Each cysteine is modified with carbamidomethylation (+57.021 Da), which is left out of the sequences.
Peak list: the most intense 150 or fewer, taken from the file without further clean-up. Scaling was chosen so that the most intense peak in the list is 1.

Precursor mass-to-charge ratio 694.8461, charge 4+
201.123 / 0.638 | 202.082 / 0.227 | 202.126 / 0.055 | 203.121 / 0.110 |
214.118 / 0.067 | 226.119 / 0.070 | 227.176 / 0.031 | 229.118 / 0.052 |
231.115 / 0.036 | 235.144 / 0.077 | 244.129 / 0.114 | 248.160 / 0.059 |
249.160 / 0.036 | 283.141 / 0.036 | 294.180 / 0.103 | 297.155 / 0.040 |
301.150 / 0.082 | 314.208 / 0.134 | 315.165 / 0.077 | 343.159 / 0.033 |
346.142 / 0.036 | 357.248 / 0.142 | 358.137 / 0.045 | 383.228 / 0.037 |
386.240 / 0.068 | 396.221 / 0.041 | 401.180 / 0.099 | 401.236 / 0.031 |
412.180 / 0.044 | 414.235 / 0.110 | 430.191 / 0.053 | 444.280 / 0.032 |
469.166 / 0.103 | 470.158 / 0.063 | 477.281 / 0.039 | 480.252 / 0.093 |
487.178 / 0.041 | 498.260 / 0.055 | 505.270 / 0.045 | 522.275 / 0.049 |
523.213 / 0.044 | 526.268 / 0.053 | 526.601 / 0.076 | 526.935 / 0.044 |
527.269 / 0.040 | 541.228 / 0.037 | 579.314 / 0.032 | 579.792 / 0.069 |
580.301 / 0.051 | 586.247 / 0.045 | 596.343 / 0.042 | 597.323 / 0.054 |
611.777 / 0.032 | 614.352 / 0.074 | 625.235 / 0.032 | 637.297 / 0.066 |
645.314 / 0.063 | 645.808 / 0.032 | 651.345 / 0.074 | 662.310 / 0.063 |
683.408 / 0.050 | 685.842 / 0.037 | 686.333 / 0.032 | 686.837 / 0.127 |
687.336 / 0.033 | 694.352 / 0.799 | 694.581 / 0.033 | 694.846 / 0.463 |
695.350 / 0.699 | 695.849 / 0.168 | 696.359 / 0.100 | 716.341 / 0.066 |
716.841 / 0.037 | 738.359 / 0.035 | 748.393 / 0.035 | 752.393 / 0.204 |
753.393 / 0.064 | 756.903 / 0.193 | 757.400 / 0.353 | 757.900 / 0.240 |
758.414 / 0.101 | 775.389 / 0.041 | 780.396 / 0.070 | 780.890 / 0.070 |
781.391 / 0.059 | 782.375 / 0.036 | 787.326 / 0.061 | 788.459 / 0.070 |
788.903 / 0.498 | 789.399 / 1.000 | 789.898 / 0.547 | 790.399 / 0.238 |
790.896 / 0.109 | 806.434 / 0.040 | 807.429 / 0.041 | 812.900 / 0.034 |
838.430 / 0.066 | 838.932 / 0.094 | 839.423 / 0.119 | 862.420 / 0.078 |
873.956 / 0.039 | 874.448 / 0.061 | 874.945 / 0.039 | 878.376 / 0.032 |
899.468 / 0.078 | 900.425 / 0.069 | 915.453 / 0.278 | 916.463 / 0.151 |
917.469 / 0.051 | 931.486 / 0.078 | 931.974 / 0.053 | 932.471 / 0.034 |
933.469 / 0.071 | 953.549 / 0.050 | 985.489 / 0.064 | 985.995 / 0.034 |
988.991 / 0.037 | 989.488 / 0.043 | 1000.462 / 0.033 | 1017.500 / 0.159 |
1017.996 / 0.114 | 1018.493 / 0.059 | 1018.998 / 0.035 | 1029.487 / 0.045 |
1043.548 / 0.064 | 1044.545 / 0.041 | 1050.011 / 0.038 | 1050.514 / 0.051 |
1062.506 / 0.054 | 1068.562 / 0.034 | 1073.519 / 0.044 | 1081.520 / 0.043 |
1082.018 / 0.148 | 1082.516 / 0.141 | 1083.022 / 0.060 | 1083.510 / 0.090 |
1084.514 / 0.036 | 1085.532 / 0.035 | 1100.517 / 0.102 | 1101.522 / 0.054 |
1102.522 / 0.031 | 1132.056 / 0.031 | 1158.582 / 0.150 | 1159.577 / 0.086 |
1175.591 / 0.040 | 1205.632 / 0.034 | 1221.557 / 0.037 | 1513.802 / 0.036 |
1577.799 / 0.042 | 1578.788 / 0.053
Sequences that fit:
1. SLLSNVEGDNAVPM(+15.99)QHN(+0.98)NRPTQPLK [80%]
2. SLLSNVEGDNAVPM(+15.99)Q(+0.98)HNNRPTQPLK [10%]
Annotation (best match): y13^2 789.399, b2 201.123, y13^2 iso1 789.898, prec^4 694.846, y13-64^2 757.400, b9 915.453, y13-64^2 iso1 757.900, y13^2 iso2 790.399, y18^2 1017.500, b9 iso1 916.463, y19^2 1082.018, y3 357.248, y19^2 iso1 1082.516, b3 314.208, y18^2 iso1 1017.996, int LSNV 414.235, y13^2 iso3 790.896, b11 1100.517, y14^2 838.932, int SNV 301.150, y16-64^2 899.468, y16^2 931.486, int LSN 315.165, y13^3 526.601, b6 614.352, y13-18^2 780.396, y15^2 874.448, y19^2 iso2 1083.022, y18^2 iso2 1018.493, b2 iso1 202.126, b5-17 498.260, b6-17 597.323, b11 iso1 1101.522, int SNVE 430.191, b9 iso2 917.469, y8 953.549, y6 683.408, b10 1029.487, int GDNA 358.137, y13^3 iso1 526.935, y19-17^2 1073.519, y17^2 iso1 989.488, y13 1577.799, b6-18 596.343, int LSN-18 297.155, y13^3 iso2 527.269, y8^2 477.281, y15^2 iso1 874.945, y17^2 988.991, b4-18 383.228, int SNV-18 283.141, y18^2 iso3 1018.998, y10 1205.632, y9 1068.562, int NVE 343.159, b11 iso2 1102.522, b4 401.236

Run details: Sample from Homo sapiens. Recorded for this sample: material: wound fluid; clinical group: fingertip amputation wound; treatment: silicone finger cap. Proteins were cut into peptides with trypsin. Acquired on Q Exactive HF.